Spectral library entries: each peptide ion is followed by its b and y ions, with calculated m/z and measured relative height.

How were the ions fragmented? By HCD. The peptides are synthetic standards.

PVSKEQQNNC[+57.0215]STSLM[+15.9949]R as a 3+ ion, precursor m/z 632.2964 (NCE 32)
Mz=175.119 | intensity=14 | ion=y1
Mz=197.128 | intensity=53 | ion=b2
Mz=284.160 | intensity=12 | ion=b3
Mz=322.154 | intensity=12 | ion=y2
Mz=335.182 | intensity=4 | ion=b6^2
Mz=399.211 | intensity=5 | ion=b7^2
Mz=412.255 | intensity=8 | ion=b4
Mz=435.238 | intensity=17 | ion=y3
Mz=435.694 | intensity=9 | ion=y7^2
Mz=456.233 | intensity=15 | ion=b8^2
Mz=492.716 | intensity=4 | ion=y8^2
Mz=513.254 | intensity=23 | ion=b9^2
Mz=522.270 | intensity=53 | ion=y4
Mz=541.298 | intensity=8 | ion=b5
Mz=593.269 | intensity=15 | ion=b10^2
Mz=623.318 | intensity=63 | ion=y5
Mz=669.357 | intensity=13 | ion=b6
Mz=710.350 | intensity=100 | ion=y6
Mz=787.367 | intensity=3 | ion=b14^2
Mz=797.415 | intensity=16 | ion=b7
Mz=849.880 | intensity=84 | ion=y14^2
Mz=870.381 | intensity=54 | ion=y7
Mz=899.415 | intensity=34 | ion=y15^2
Mz=911.458 | intensity=15 | ion=b8
Mz=984.424 | intensity=33 | ion=y8
Mz=1025.501 | intensity=7 | ion=b9
Mz=1098.467 | intensity=14 | ion=y9
Mz=1226.525 | intensity=4 | ion=y10
Mz=1354.584 | intensity=4 | ion=y11
Mz=1483.626 | intensity=3 | ion=y12

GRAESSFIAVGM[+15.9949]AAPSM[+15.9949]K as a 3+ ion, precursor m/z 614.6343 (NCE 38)
Mz=147.113 | intensity=9 | ion=y1
Mz=214.130 | intensity=3 | ion=b2
Mz=239.620 | intensity=1 | ion=y4^2
Mz=285.167 | intensity=1 | ion=b3
Mz=294.148 | intensity=12 | ion=y2
Mz=368.175 | intensity=4 | ion=b7^2
Mz=381.180 | intensity=11 | ion=y3
Mz=384.175 | intensity=3 | ion=y7^2
Mz=424.717 | intensity=4 | ion=b8^2
Mz=478.233 | intensity=69 | ion=y4
Mz=501.242 | intensity=3 | ion=b5
Mz=549.270 | intensity=18 | ion=y5
Mz=588.274 | intensity=23 | ion=b6
Mz=620.307 | intensity=16 | ion=y6
Mz=735.342 | intensity=100 | ion=b7
Mz=767.343 | intensity=3 | ion=y7
Mz=824.364 | intensity=14 | ion=y8
Mz=848.426 | intensity=36 | ion=b8
Mz=919.463 | intensity=52 | ion=b9
Mz=923.432 | intensity=3 | ion=y9
Mz=994.470 | intensity=3 | ion=y10
Mz=1018.532 | intensity=7 | ion=b10
Mz=1075.553 | intensity=8 | ion=b11

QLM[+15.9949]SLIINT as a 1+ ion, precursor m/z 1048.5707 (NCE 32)
Mz=234.108 | intensity=10 | ion=y2
Mz=242.150 | intensity=55 | ion=b2
Mz=347.193 | intensity=5 | ion=y3
Mz=389.185 | intensity=66 | ion=b3
Mz=460.277 | intensity=2 | ion=y4
Mz=476.217 | intensity=69 | ion=b4
Mz=589.301 | intensity=100 | ion=b5
Mz=702.385 | intensity=57 | ion=b6
Mz=815.470 | intensity=6 | ion=b7

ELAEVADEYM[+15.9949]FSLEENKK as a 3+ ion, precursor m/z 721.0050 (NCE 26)
Mz=147.113 | intensity=5 | ion=y1
Mz=243.134 | intensity=15 | ion=b2
Mz=443.214 | intensity=3 | ion=b4
Mz=647.336 | intensity=5 | ion=y5
Mz=652.813 | intensity=3 | ion=y10^2
Mz=717.334 | intensity=13 | ion=y11^2
Mz=760.420 | intensity=4 | ion=y6
Mz=774.848 | intensity=23 | ion=y12^2
Mz=810.367 | intensity=100 | ion=y13^2
Mz=847.452 | intensity=4 | ion=y7
Mz=859.901 | intensity=62 | ion=y14^2
Mz=924.422 | intensity=28 | ion=y15^2
Mz=959.941 | intensity=56 | ion=y16^2
Mz=994.520 | intensity=9 | ion=y8

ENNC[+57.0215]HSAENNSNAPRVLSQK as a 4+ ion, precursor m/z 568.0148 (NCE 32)
Mz=147.113 | intensity=30 | ion=y1
Mz=244.093 | intensity=11 | ion=b2
Mz=275.171 | intensity=6 | ion=y2
Mz=362.203 | intensity=20 | ion=y3
Mz=414.259 | intensity=24 | ion=y7^2
Mz=449.777 | intensity=27 | ion=y8^2
Mz=475.287 | intensity=3 | ion=y4
Mz=506.799 | intensity=51 | ion=y9^2
Mz=550.315 | intensity=100 | ion=y10^2
Mz=584.631 | intensity=16 | ion=y16^3
Mz=607.336 | intensity=86 | ion=y11^2
Mz=637.974 | intensity=20 | ion=y17^3
Mz=664.357 | intensity=78 | ion=y12^2
Mz=675.989 | intensity=31 | ion=y18^3
Mz=714.003 | intensity=20 | ion=y19^3
Mz=728.879 | intensity=33 | ion=y13^2
Mz=764.397 | intensity=11 | ion=y14^2
Mz=807.913 | intensity=20 | ion=y15^2
Mz=813.294 | intensity=2 | ion=b7
Mz=827.510 | intensity=27 | ion=y7
Mz=876.443 | intensity=11 | ion=y16^2
Mz=898.547 | intensity=10 | ion=y8
Mz=1012.590 | intensity=8 | ion=y9
Mz=1099.622 | intensity=3 | ion=y10